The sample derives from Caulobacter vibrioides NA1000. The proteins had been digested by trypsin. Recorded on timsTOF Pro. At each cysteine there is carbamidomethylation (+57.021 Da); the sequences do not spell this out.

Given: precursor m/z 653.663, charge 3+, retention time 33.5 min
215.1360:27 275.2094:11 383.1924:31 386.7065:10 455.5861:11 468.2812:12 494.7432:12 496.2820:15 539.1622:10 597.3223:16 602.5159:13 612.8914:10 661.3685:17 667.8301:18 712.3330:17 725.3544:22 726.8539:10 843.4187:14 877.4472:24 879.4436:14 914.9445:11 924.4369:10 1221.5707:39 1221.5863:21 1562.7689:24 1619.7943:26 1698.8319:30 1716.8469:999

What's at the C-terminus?
K, lysine.

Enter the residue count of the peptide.
Number of residues: 17.

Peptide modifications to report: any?
The answer is no.

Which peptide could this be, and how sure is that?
{"IEPGIDITDQSEAEWKK": "confident, 99%"}

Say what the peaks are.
[(1716.8469, "y15"), (1221.5707, "y10"), (383.1924, "internal PGID"), (1698.8319, "y15-18"), (215.1360, "a2"), (1619.7943, "y14"), (1562.7689, "y13"), (877.4472, "y7"), (725.3544, "y12(2+)"), (667.8301, "y11(2+)"), (661.3685, "y5"), (597.3223, "internal PGIDIT"), (494.7432, "y8-17(2+)"), (275.2094, "y2"), (914.9445, "y16-17(2+)"), (386.7065, "y6-18(2+)")]

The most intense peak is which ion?
m/z 1716.8469, ion y15, the last 15 residues (PGIDITDQSEAEWKK), charge 1+.